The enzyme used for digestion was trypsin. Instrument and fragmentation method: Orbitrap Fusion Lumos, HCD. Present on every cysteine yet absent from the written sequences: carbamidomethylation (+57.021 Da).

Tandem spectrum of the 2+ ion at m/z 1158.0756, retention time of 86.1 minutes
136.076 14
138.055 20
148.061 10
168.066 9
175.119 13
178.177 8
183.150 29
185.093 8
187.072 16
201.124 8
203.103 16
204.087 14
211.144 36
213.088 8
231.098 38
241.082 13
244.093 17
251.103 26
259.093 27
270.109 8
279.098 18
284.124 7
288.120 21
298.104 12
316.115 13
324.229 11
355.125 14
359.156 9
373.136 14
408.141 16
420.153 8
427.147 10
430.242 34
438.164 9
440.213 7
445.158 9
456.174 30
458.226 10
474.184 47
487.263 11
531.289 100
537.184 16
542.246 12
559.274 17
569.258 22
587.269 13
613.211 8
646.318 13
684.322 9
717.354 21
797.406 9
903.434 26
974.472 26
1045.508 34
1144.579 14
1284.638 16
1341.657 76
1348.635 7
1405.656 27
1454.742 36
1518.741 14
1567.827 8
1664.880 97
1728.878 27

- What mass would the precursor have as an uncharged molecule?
  The m/z less the proton mass (1.00728), all multiplied by 2, is 2314.137 Da.

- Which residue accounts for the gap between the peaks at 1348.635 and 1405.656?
  The distance between the peaks is 57.021, which fits the residue mass of glycine (G), 57.021.

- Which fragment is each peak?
  175.119 y1, 430.242 y4, 531.289 y5, 646.318 y6, 717.354 y7, 903.434 y8, 974.472 y9, 1045.508 y10, 1144.579 y11, 1348.635 y13, 1405.656 y14, 1518.741 y15, 1728.878 y17, 231.098 b2, 288.120 b3, 359.156 b4, 474.184 b5, 587.269 b6, 684.322 b7, 797.406 b8, 1284.638 y13-64, 1341.657 y14-64, 1454.742 y15-64, 1567.827 y16-64, 1664.880 y17-64, 213.088 b2-18, 270.109 b3-18, 456.174 b5-18, 569.258 b6-18, 203.103 a2, 559.274 a6, 183.150 int(IP-28), 185.093 int(PS), 187.072 int(EG), 211.144 int(IP), 244.093 int(GAD), 324.229 int(IPI), 373.136 int(EGAD)

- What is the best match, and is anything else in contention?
  * TEGADIPIIGGM[Oxidation]VAAWADTPSAR: 99%

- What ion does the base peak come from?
  The ion y5 accounts for m/z 531.289: the last 5 residues (TPSAR), charge 1+.

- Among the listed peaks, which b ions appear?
  b2, b3, b4, b5, b6, b7 and b8.

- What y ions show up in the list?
  y1, y4, y5, y6, y7, y8, y9, y10, y11, y13, y14, y15 and y17.